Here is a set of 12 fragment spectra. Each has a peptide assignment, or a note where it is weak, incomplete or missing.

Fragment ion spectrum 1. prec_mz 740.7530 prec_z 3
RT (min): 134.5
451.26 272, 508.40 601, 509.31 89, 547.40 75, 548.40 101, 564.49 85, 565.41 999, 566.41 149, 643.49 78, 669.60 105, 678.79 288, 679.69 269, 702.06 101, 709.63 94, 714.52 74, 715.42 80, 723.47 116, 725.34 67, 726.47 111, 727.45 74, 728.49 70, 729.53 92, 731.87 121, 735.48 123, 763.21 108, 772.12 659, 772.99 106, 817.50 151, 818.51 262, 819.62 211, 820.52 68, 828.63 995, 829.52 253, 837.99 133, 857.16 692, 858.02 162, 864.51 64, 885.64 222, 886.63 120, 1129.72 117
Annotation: 451.26 -> y1 +K(+304.21), 508.40 -> y2 +G, 565.41 -> y3 +G, 735.48 -> y5 +GL, 864.51 -> y6 +E, 702.06 -> y11++, 818.51 -> b5, 1129.72 -> b8 +PDV, 678.79 -> b10++ +NL, 772.12 -> b12++ +EG, 828.63 -> b13++ +L, 857.16 -> b14++ +G, 885.64 -> b15++ +G, 547.40 -> y3-H2O, 548.40 -> y3-NH3, 509.31 -> y2 13C, 566.41 -> y3 13C
Candidate sequences: {"(+304.21)-VN(+0.98)VEAPDVNLEGLGGK(+304.21)": 0.60, "(+304.21)-VNVEAPDVN(+0.98)LEGLGGK(+304.21)": 0.30}

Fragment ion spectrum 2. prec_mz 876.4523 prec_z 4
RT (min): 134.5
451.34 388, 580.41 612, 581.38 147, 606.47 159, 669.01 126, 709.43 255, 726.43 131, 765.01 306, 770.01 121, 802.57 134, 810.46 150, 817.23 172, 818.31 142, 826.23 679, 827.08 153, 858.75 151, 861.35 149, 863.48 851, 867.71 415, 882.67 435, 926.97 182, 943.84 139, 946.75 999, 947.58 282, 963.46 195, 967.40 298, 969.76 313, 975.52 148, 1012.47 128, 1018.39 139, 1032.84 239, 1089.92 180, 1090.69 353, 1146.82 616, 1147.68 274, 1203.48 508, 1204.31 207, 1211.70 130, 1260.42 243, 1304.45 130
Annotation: 451.34 -> y1 +K(+304.21), 580.41 -> y2 +E, 709.43 -> y3 +E, 810.46 -> y4 +T, 1211.70 -> y8, 606.47 -> y8++, 926.97 -> y14++, 726.43 -> b9++, 770.01 -> b10++ +S, 946.75 -> b13++ +LLQ, 1032.84 -> b15++ +NG, 1089.92 -> b16++ +D, 1146.82 -> b17++ +I, 1203.48 -> b18++ +L, 1260.42 -> b19++ +N, 581.38 -> y2 13C
Candidate sequences: {"(+304.21)-IRQ(+0.98)EDENFNSLLQNGDILNSSTEEK(+304.21)": 0.30, "(+304.21)-IR(+0.98)QEDENFNSLLQNGDILNSSTEEK(+304.21)": 0.25, "(+304.21)-IRQEDENFN(+0.98)SLLQNGDILNSSTEEK(+304.21)": 0.20, "(+304.21)-IRQEDEN(+0.98)FNSLLQNGDILNSSTEEK(+304.21)": 0.15}

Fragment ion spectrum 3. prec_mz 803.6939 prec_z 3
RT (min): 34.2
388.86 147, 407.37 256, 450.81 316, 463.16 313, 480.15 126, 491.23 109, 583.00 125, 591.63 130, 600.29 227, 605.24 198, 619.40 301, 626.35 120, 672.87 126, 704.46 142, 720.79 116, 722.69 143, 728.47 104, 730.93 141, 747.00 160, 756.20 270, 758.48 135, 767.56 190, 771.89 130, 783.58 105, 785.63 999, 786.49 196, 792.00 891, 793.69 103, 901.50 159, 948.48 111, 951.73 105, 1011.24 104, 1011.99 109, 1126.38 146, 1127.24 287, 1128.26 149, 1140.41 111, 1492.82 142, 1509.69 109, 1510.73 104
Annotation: 463.16 -> y5, 600.29 -> y6 +H, 728.47 -> y7 +Q, 785.63 -> y8 +G, 948.48 -> y9 +Y, 605.24 -> y12++ +SSS, 720.79 -> y15++ +SGS, 1509.69 -> y16 +S(-18.01), 491.23 -> b2 +(+304.21)-GE, 619.40 -> b3 +Q, 756.20 -> b4 +H, 407.37 -> b5++ +G, 450.81 -> b6++ +S, 786.49 -> y8 13C, 1510.73 -> y16 13C
Candidate sequences: {"(+304.21)-GEQHGSS(-18.01)SGSSSSYGQHGSGSR": 0.55, "(+304.21)-GEQHGS(-18.01)SSGSSSSYGQHGSGSR": 0.15, "(+304.21)-GEQHGSSSGS(-18.01)SSSYGQHGSGSR": 0.05, "(+304.21)-GEQHGSSS(-18.01)GSSSSYGQHGSGSR": 0.05}

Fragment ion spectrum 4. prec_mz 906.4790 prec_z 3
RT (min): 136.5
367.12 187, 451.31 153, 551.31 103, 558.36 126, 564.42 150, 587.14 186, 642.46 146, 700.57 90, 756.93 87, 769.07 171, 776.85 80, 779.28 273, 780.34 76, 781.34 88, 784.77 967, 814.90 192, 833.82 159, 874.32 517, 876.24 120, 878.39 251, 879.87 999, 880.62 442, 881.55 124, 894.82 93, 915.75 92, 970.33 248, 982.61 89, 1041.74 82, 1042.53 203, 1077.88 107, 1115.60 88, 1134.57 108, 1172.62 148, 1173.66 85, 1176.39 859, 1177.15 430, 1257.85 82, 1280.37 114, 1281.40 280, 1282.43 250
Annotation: 451.31 -> y1 +K(+304.21), 564.42 -> y2 +L, 1115.60 -> y6, 558.36 -> y6++, 1172.62 -> y7 +G, 814.90 -> y11++, 970.33 -> y14++ +VPD, 551.31 -> b2 +(+304.21)-MD, 779.28 -> b4 +ID, 878.39 -> b5 +V, 1077.88 -> b16++, 700.57 -> y9++ or b10-H2O++, 780.34 -> b4 13C, 1173.66 -> y7 13C
Candidate sequences: {"(+304.21)-MDIDVPDVEVQGPDW(+15.99)HLK(+304.21)": 0.45, "(+304.21)-MDIDVPDVEVQGP(+15.99)DWHLK(+304.21)": 0.15, "(+304.21)-MDIDVPDVEVQGPDWH(+15.99)LK(+304.21)": 0.10}

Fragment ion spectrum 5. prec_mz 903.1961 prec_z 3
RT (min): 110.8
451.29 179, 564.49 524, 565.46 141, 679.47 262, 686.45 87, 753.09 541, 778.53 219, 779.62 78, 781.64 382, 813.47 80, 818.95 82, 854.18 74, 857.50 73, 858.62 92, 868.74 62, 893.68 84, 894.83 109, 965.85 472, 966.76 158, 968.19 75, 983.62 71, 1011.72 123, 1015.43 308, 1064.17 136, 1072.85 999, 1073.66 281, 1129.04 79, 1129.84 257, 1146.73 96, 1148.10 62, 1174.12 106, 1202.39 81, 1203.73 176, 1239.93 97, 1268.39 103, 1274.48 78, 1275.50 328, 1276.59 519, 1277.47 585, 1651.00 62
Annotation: 451.29 -> y1 +K(+304.21), 564.49 -> y2 +L, 679.47 -> y3 +N(+0.98), 778.53 -> y4 +V, 893.68 -> y5 +D, 1146.73 -> y8 +PGV, 1203.73 -> y9 +G, 818.95 -> y10++ +K(+304.21), 968.19 -> y13++ +GEL, 1011.72 -> y14++ +S, 1174.12 -> y17++ +PQV, 686.45 -> b4, 753.09 -> b9++, 781.64 -> b10++ +G, 858.62 -> b12++ +PG, 965.85 -> b14++ +VD, 1015.43 -> b15++ +V, 1072.85 -> b16++ +N(+0.98), 1129.04 -> b17++ +L, 813.47 -> b6-NH3, 565.46 -> y2 13C, 779.62 -> y4 13C
Candidate sequences: {"(+304.21)-GPQVSGELK(+304.21)GPGVDVN(+0.98)LK(+304.21)": 0.95}
Precursor error: -2.7 ppm | Matched intensity: 62%

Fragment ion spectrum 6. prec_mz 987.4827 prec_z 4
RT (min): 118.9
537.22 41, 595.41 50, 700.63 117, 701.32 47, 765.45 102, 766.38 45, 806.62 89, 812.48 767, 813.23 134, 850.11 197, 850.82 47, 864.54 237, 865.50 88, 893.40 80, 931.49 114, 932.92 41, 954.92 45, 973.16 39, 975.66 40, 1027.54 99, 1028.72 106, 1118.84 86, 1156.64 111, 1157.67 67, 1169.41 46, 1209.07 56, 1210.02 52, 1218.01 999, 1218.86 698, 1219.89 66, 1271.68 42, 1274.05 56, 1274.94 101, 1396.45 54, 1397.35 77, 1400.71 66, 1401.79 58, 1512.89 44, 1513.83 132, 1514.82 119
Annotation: 595.41 -> y3 +GSK(+304.21), 1169.41 -> y19++, 1218.01 -> y20++ +P, 812.48 -> y20+++, 1396.45 -> y23++ +N(+0.98)EI, 931.49 -> y23+++, 1028.72 -> y25+++ +YE, 765.45 -> b5, 864.54 -> b6 +V, 1027.54 -> b7 +Y, 1156.64 -> b8 +E, 1271.68 -> b9 +N(+0.98), 1400.71 -> b10 +E, 1513.83 -> b11 +I, 766.38 -> b5 13C, 865.50 -> b6 13C, 1157.67 -> b8 13C, 1401.79 -> b10 13C, 1514.82 -> b11 13C
Candidate sequences: {"(+304.21)-SGNSDVYEN(+0.98)EIPGGQYTNLHFQAHSMGLGSK(+304.21)": 0.55, "(+304.21)-SGN(+0.98)SDVYENEIPGGQYTNLHFQAHSMGLGSK(+304.21)": 0.25}

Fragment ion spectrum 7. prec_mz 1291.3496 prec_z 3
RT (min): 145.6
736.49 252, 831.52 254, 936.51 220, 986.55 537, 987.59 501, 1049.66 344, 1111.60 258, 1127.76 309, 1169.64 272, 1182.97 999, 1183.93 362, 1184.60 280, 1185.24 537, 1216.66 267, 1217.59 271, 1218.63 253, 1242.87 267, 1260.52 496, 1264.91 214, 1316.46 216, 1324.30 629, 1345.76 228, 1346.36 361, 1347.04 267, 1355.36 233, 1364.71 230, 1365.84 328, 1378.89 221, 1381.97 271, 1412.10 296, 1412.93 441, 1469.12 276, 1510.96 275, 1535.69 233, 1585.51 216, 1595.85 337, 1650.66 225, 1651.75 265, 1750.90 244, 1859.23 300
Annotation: 736.49 -> y4, 936.51 -> y6 +TV, 1049.66 -> y7 +L, 1111.60 -> y14++, 1169.64 -> y15++ +D, 1535.69 -> b10, 1650.66 -> b11 +D, 1184.60 -> b14++ +LK(+304.21)D(+57.02), 1412.10 -> b18++, 1469.12 -> b19++ +L, 1217.59 -> y16-H2O++, 1381.97 -> y19-H2O++, 1345.76 -> b17-H2O++, 1651.75 -> b11 13C
Candidate sequences: {"(+304.21)-NYSPYYNTIDDLK(+304.21)D(+57.02)QIVDLTVGNNK(+304.21)": 0.30, "(+304.21)-NYSPYYNTIDDLK(+304.21)DQIVD(+57.02)LTVGNNK(+304.21)": 0.05}

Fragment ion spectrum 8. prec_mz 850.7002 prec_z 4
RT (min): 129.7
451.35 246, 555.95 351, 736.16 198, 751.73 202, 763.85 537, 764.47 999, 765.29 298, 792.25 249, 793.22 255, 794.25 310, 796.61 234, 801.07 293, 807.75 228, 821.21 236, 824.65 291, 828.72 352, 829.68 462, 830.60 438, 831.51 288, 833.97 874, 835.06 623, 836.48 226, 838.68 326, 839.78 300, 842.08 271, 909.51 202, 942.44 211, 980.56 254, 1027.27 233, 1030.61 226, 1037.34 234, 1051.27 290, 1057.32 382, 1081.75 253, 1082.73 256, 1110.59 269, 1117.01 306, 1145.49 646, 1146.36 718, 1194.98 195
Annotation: none made
Candidate sequences: no confident match

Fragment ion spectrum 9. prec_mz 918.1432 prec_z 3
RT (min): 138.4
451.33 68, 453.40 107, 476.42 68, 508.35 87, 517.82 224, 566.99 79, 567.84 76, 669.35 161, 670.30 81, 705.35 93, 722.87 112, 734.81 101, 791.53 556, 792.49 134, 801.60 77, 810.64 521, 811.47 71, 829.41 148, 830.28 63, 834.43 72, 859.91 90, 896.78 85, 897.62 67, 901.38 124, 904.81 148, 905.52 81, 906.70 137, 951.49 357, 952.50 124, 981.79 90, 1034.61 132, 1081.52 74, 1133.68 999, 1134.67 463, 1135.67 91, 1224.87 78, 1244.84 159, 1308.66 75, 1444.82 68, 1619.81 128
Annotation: 451.33 -> y1 +K(+304.21), 791.53 -> y4 +PD(+57.02)A, 951.49 -> y5 +C(+57.02), 476.42 -> y5++, 1308.66 -> y8 +DLE, 1619.81 -> y11 +PDV, 810.64 -> y11++, 859.91 -> y12++ +V, 705.35 -> b4, 834.43 -> b5 +E, 905.52 -> b6 +A, 453.40 -> b6++, 1034.61 -> b7 +E, 517.82 -> b7++, 1133.68 -> b8 +V, 1444.82 -> b11 +PDV, 722.87 -> b11++, 901.38 -> b14++ +DLE, 981.79 -> b15++ +C(+57.02), 801.60 -> y11-H2O++, 792.49 -> y4 13C, 952.50 -> y5 13C, 1134.67 -> b8 13C
Candidate sequences: {"(+304.21)-GPFVEAEVPDVDLEC(+57.02)PD(+57.02)AK(+304.21)": 0.70}

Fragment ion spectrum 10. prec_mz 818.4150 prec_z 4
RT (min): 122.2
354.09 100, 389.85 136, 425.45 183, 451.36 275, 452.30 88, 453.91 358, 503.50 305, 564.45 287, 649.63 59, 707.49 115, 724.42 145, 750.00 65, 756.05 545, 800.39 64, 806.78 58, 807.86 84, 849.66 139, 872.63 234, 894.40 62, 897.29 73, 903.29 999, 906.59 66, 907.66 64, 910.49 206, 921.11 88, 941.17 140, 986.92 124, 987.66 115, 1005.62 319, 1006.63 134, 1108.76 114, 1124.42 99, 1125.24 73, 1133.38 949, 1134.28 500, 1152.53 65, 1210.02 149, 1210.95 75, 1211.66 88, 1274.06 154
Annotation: 451.36 -> y1 +K(+304.21), 564.45 -> y2 +L, 724.42 -> y3 +C(+57.02), 1133.38 -> y17++, 756.05 -> y17+++, 1211.66 -> y19++ +GV, 707.49 -> b4, 425.45 -> b6++ +AA, 906.59 -> b7 +G, 453.91 -> b7++, 1005.62 -> b8 +V, 503.50 -> b8++, 894.40 -> b15++, 986.92 -> b17++ +GE, 1152.53 -> b20++ +DQ(+0.98)S, 1210.02 -> b21++ +D, 849.66 -> b6 or y21-H2O+++, 452.30 -> y1 13C, 1006.63 -> b8 13C
Candidate sequences: {"(+304.21)-SIMAAAGVPVVEGYHGEDQ(+0.98)SDQC(+57.02)LK(+304.21)": 0.55, "(+304.21)-SIMAAAGVPVVEGYHGEDQSDQC(+57.02)LK(+304.21) via the M+1 peak": 0.20, "(+304.21)-SIMAAAGVPVVEGYHGEDQSDQ(+0.98)C(+57.02)LK(+304.21)": 0.10}

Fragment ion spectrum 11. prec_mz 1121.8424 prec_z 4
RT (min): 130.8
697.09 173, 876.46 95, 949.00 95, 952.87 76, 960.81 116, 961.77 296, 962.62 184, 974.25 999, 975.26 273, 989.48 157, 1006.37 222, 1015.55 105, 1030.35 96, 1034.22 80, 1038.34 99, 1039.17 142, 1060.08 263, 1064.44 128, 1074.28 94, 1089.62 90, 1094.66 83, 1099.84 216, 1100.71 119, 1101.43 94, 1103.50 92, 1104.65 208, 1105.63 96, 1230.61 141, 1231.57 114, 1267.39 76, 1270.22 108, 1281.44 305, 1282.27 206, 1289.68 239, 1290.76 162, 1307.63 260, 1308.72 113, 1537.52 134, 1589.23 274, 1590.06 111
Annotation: 697.09 -> y7++, 1074.28 -> y14++, 960.81 -> y20+++, 1589.23 -> y23++ +PAE, 1064.44 -> b7, 1307.63 -> b10 +GSV, 1038.34 -> b17++, 1103.50 -> b8-H2O, 1289.68 -> b10-H2O, 1290.76 -> b10-H2O 13C, 1308.72 -> b10 13C
Candidate sequences: {"(+304.21)-TEVEETAGSVPAEELVEM(+15.99)DAEPQEAEPAK(+304.21)ELVK(+304.21) via the M+1 peak": 0.45, "(+304.21)-TEVEETAGSVPAEELVEM(+15.99)DAEPQ(+0.98)EAEPAK(+304.21)ELVK(+304.21)": 0.10}

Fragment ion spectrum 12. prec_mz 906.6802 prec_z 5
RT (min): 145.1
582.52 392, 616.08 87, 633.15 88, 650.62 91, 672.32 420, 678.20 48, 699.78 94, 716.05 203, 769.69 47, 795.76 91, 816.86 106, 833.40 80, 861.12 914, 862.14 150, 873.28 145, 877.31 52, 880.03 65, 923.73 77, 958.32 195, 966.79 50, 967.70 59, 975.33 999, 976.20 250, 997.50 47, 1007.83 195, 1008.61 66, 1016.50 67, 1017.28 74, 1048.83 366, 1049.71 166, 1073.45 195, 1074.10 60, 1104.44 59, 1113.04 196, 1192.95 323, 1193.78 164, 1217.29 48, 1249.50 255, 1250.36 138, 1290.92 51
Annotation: 975.33 -> y18++, 1048.83 -> y19++ +F, 699.78 -> y19+++, 1113.04 -> y20++ +Q, 1192.95 -> y21++ +C(+57.02), 795.76 -> y21+++, 1249.50 -> y22++ +L, 997.50 -> b3 +(+304.21)-K(+304.21)EM, 716.05 -> b7++, 816.86 -> b9++ +SN, 873.28 -> b10++ +I, 1016.50 -> b13++ +TSV, 1073.45 -> b14++ +L, 1217.29 -> b16++ +C(+57.02)Q
Candidate sequences: {"(+304.21)-K(+304.21)EMAQYASNITSVLC(+57.02)QFPSQQIANILDSHAATLN(+0.98)R": 0.20, "(+304.21)-K(+304.21)EMAQYASNITSVLC(+57.02)QFPSQQIAN(+0.98)ILDSHAATLNR": 0.20, "(+304.21)-K(+304.21)EMAQYASNITSVLC(+57.02)QFPSQ(+0.98)QIANILDSHAATLNR": 0.10, "(+304.21)-K(+304.21)EMAQYASNITSVLC(+57.02)QFPSQQIANILDSHAATLNR via the M+1 peak": 0.10}

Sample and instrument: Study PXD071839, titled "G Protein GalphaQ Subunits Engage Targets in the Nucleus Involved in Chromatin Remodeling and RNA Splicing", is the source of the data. In terms of species, the sample is from Homo sapiens. Experimental condition: strain: HEK293A; material: cells; extract: streptavidin pulldown of biotinylated proteins; multiplexed conditions: Galphaq(Q209L)-TurboID, Galphaq(wild type)-TurboID, TurboID-CaaX control. Digested with trypsin. The fragmentation method was CID, and the measurements were made on Orbitrap Fusion. Fragments were measured at unit resolution, so match them within 0.5 m/z.